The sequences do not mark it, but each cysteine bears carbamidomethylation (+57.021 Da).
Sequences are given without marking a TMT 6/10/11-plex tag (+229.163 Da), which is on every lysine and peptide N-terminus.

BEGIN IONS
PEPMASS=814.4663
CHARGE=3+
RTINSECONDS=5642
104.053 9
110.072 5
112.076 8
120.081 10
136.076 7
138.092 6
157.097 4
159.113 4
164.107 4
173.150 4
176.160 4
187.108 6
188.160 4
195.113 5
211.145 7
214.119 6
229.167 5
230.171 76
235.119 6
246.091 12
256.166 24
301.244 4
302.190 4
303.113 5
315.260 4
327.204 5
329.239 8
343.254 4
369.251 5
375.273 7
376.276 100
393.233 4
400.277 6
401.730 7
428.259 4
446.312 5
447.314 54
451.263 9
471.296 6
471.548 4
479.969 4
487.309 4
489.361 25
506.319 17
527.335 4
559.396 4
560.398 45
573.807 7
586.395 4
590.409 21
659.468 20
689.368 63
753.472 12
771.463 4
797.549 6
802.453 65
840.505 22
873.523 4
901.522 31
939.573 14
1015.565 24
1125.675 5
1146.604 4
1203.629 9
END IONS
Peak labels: 376.276 is y1, 230.171 is intact tag, 802.453 is b6, 689.368 is b5, 901.522 is b7, 489.361 is y2, 1015.565 is b8, 840.505 is y5, 590.409 is y3, 939.573 is y6, 753.472 is y4, 246.091 is int(NM), 1203.629 is b10, 104.053 is imm(M), 329.239 is b1, 136.076 is imm(Y), 214.119 is int(VN), 187.108 is int(SV), 400.277 is b2, 303.113 is int(NMG), 327.204 is int(LVN), 1125.675 is y8, 487.309 is b3, 159.113 is int(SV-CO), 301.244 is a1, 1146.604 is b9, 873.523 is a7
Candidate: VASSDLVNMGISVVSYTLK (prob. 99%)
Elemental formula: C103[13C]8H187N23[15N]2O33S | Theoretical neutral mass: 2440.3653 Da | Matched intensity: 63%

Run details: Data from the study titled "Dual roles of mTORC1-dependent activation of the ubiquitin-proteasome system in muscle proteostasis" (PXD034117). Sample organism: Mus musculus. Sample conditions: material: skeletal muscle. Enzymatic digestion was performed using trypsin. Data acquired on Q Exactive HF.